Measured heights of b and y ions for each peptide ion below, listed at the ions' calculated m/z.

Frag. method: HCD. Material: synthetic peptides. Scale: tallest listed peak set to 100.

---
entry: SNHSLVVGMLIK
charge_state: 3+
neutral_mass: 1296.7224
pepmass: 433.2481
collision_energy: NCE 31
peak_mz: [147.1128,260.1969,270.1323,319.6665,330.7093,339.1411,373.2809,426.1732,504.3214,539.2573,561.3429,638.3256,660.4113,759.4797]
rel: [21,28,3,2,6,12,16,27,9,48,100,43,58,5]
label: ["y1","y2","b5^2+","b6^2+","y6^2+","b3","y3","b4","y4","b5","y5","b6","y6","y7"]

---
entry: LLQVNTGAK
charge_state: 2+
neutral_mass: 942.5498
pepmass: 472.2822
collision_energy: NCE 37
peak_mz: [147.1128,218.1499,227.1754,275.1714,355.2340,376.2191,490.2620,589.3304,717.3890,830.4730]
rel: [41,33,51,79,11,100,97,90,63,20]
label: ["y1","y2","b2","y3","b3","y4","y5","y6","y7","y8"]

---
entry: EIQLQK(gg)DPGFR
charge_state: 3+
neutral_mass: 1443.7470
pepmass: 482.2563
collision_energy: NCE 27
peak_mz: [175.1190,238.6344,243.1339,322.1874,371.1925,379.2088,417.2169,476.2616,481.2462,484.2766,537.7881,591.2885,601.8174,612.3351,833.4265,961.4850]
rel: [3,18,3,2,5,10,9,100,5,3,8,11,3,1,7,2]
label: ["y1","y4^2+","b2","y2","b3","y3","y6^2+","y4","y7^2+","b4","y8^2+","y5","y9^2+","b5","y6","y7"]

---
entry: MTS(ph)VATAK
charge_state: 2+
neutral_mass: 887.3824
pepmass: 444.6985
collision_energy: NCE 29
peak_mz: [147.1128,218.1499,233.0954,319.1976,379.1782,390.2347,400.0938,489.3031,656.3015,757.3492]
rel: [64,51,62,75,22,98,10,57,100,61]
label: ["y1","y2","b2","y3","y7^2+","y4","b3","y5","y6","y7"]

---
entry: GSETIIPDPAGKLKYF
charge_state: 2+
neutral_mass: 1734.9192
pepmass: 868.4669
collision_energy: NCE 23
peak_mz: [274.1034,329.1496,375.1510,457.2445,488.2351,568.3110,570.3286,601.3192,624.8530,640.3483,681.3950,698.3719,704.3958,731.9188,755.4450,785.9274,796.4401,813.3989,923.5349,981.4888,1038.5619,1135.6146,1166.6052,1248.6987,1279.6892,1361.7827,1407.7842]
rel: [2,10,15,9,51,7,4,49,9,1,3,2,21,8,3,46,3,7,36,2,3,100,2,24,7,3,3]
label: ["b3","y2","b4","y3","b5","y10^2+","y4","b6","y11^2+","b13^2+","y12^2+","b7","b14^2+","y13^2+","y6","b15^2+","y14^2+","b8","y8","b10","y9","y10","b12","y11","b13","y12","b14"]

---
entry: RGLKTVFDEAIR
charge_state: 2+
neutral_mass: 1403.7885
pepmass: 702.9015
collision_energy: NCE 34
peak_mz: [175.1190,288.2030,327.2139,359.2401,455.3089,459.2638,488.2827,523.7851,539.7982,556.3566,559.3036,603.3097,615.8457,624.8510,655.4250,750.3781,802.4934,849.4465,917.5203,950.4942,1046.5629,1078.5891,1117.6000,1191.6732,1230.6841,1248.6947]
rel: [74,7,3,31,4,6,100,3,4,2,13,5,3,4,4,7,4,9,72,17,19,7,17,4,13,20]
label: ["y1","y2","b3","y3","b4","b8^2+","y4","b9^2+","y9^2+","b5","b10^2+","y5","b11^2+","y11^2+","b6","y6","b7","y7","b8","y8","b9","y9","b10","y10","b11","y11"]

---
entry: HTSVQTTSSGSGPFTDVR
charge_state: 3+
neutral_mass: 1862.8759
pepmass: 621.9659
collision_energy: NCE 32
peak_mz: [175.1190,239.1139,274.1874,277.1401,327.6639,367.6952,389.2143,396.2060,425.2143,490.2620,553.2729,637.3304,654.3206,734.3832,755.3682,791.4046,842.4003,878.4366,935.4581,1022.4902,1073.4858,1109.5222,1130.5072]
rel: [8,16,100,8,9,27,5,7,22,8,48,33,20,62,8,52,6,31,47,35,8,33,21]
label: ["y1","b2","y2","b5^2+","b6^2+","y6^2+","y3","y7^2+","b4","y4","b5","y5","b6","y6","b7","y7","b8","y8","y9","y10","b11","y11","b12"]

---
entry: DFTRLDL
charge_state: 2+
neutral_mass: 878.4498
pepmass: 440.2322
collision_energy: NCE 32
peak_mz: [132.1019,247.1288,263.1026,360.2129,516.3140,520.2514,617.3617,633.3355,748.3624,764.4301]
rel: [18,6,6,2,12,10,100,9,17,3]
label: ["y1","y2","b2","y3","y4","b4","y5","b5","b6","y6"]

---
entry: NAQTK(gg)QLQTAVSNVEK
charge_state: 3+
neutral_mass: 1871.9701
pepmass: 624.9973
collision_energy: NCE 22
peak_mz: [147.1128,186.0873,314.1459,415.1936,424.2296,449.7407,489.2667,513.7700,564.2938,576.2988,599.8124,608.8303,657.3315,675.3672,729.8992,746.4043,780.4230,785.3900,844.4523,847.4520,898.4741,975.5106,1026.5327]
rel: [21,27,22,10,8,11,10,14,13,34,10,9,10,57,11,41,49,17,37,100,12,33,9]
label: ["y1","b2","b3","b4","y8^2+","b7^2+","y4","b8^2+","b9^2+","y5","b10^2+","y11^2+","b5","y6","y12^2+","y7","y13^2+","b6","y14^2+","y8","b7","y9","b8"]

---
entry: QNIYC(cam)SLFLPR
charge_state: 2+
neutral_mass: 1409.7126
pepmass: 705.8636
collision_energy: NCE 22
peak_mz: [175.1190,243.1088,272.1717,356.1928,385.2558,446.7391,519.2562,528.2708,532.3242,584.8128,641.8343,645.4083,679.2868,732.4403,766.3188,879.4029,892.4709,1026.4713,1055.5343,1139.5554,1168.6183,1282.6613]
rel: [4,43,100,45,55,4,19,21,39,6,2,16,4,52,2,3,67,6,78,9,25,3]
label: ["y1","b2","y2","b3","y3","y7^2+","b4","y8^2+","y4","y9^2+","y10^2+","y5","b5","y6","b6","b7","y7","b8","y8","b9","y9","y10"]

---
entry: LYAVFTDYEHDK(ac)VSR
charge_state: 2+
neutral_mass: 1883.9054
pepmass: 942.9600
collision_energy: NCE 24
peak_mz: [262.1510,277.1547,348.1918,361.2194,447.2602,531.3250,594.3286,646.3519,719.8335,769.3677,783.4108,804.8863,810.4033,886.4179,912.4534,1075.5167,1190.5437,1291.5913,1354.5950,1438.6598,1524.7006,1537.7281,1608.7653]
rel: [14,28,77,5,33,19,7,14,67,60,34,100,5,23,31,41,38,82,6,83,5,8,6]
label: ["y2","b2","b3","y3","b4","y4","b5","y5","y11^2+","y12^2+","y6","y13^2+","b7","y14^2+","y7","y8","y9","y10","b11","y11","b12","y12","y13"]

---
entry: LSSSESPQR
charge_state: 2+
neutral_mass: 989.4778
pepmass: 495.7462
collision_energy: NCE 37
peak_mz: [175.1190,201.1234,400.2303,487.2623,616.3049,703.3369,790.3690,877.4010]
rel: [50,30,15,90,35,39,95,100]
label: ["y1","b2","y3","y4","y5","y6","y7","y8"]